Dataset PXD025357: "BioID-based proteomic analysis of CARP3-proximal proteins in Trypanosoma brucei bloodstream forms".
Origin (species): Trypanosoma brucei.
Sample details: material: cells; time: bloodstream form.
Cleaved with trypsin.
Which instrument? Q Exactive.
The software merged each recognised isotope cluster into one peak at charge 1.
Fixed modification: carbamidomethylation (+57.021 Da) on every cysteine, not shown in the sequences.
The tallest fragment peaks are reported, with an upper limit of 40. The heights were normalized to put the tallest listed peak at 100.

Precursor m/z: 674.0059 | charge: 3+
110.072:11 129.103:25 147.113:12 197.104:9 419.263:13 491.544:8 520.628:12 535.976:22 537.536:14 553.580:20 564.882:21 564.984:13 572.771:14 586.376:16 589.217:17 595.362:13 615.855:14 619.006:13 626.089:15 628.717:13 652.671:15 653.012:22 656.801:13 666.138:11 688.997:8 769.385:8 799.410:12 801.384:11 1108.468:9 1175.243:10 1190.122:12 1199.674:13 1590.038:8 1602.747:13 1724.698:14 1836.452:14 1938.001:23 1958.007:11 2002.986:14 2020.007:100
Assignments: y1 at 147.113, y4 at 419.263, y8 at 799.410, b15²⁺ at 801.384, y1-H2O at 129.103, b2-NH3 at 197.104, precursor-CH4SO³⁺ at 652.671, precursor at 2020.007, H immonium at 110.072
Leading candidate: GRPIM[Oxidation]PSLHTDHGADSGKK
Estimated probability: 60%
Alternative assignments: n/a
Precursor neutral mass: 2018.996 Da